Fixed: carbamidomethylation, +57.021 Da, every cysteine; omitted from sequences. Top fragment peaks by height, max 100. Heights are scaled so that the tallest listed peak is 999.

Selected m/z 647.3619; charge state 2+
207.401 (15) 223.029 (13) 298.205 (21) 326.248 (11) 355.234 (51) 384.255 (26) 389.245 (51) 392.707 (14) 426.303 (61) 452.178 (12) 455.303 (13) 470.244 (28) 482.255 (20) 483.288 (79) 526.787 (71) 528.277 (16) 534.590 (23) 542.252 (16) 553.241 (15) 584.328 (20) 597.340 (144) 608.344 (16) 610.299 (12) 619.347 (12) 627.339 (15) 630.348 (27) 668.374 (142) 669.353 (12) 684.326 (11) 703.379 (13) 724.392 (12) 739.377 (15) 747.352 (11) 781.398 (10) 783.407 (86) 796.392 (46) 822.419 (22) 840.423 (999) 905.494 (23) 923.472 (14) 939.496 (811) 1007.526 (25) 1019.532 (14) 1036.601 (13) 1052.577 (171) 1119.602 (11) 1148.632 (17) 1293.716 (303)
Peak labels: 389.245: y3 +TLR; 597.340: y5 +AH; 668.374: y6 +A; 783.407: y7 +D; 840.423: y8 +G; 939.496: y9 +V; 470.244: y9^2; 1052.577: y10 +L; 526.787: y10^2; 355.234: b4; 905.494: b10; 1119.602: b12 +TL; 822.419: y8-18; 1148.632: y11-17; 608.344: b7-18; 1293.716: prec
Candidates:
  GALLVGDAAHTLR (confident)
Formula: C56H96N18O17 | Calculated monoisotopic mass: 1292.7201 Da | Error: -8.4 ppm | Intensity explained: 82% | Bonds covered: 8 of 12 | Protein: FAD-binding domain-containing protein (PDIGIT_LOCUS2288, A0A9W4XEU3) | Residues: 316-328 | Species: Periconia digitata | Precursor neutral mass: 1292.709 Da | Order not shown by the fragments: G1-L3, A9-H10, T11-L12

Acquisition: Derived from Periconia digitata. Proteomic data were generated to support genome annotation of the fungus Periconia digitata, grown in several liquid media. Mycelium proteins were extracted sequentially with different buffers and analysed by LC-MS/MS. Protein digestion was performed with trypsin. Which instrument? timsTOF Pro.